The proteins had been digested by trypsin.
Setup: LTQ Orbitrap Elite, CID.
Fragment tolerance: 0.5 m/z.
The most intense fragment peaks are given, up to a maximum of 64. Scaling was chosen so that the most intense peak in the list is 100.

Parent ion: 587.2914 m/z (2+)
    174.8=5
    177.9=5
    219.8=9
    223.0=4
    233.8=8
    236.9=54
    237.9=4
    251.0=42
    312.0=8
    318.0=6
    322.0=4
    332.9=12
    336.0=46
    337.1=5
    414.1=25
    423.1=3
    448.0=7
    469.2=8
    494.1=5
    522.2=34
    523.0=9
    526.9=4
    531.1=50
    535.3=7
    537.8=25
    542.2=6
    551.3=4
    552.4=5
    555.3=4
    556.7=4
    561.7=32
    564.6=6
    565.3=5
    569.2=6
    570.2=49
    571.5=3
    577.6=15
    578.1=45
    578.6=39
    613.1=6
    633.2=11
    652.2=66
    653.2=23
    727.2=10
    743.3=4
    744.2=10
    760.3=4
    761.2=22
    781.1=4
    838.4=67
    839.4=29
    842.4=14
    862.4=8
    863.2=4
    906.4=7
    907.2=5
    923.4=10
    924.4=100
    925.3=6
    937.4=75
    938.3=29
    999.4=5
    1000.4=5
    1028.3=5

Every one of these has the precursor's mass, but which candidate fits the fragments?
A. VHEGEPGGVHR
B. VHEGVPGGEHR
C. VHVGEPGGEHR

Answer: C

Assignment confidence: firm, 99%
Peaks accounted for: 174.8 is y1, 236.9 is b2, 312.0 is y2, 336.0 is b3, 423.1 is y3-H2O, 469.2 is y9^2, 522.2 is b5, 537.8 is y10^2, 555.3 is y5, 578.1 is parent-H2O^2, 652.2 is y6, 653.2 is y6 isotope, 838.4 is y8, 839.4 is y8 isotope, 862.4 is b9, 863.2 is b9 isotope, 937.4 is y9, 938.3 is y9 isotope, 999.4 is b10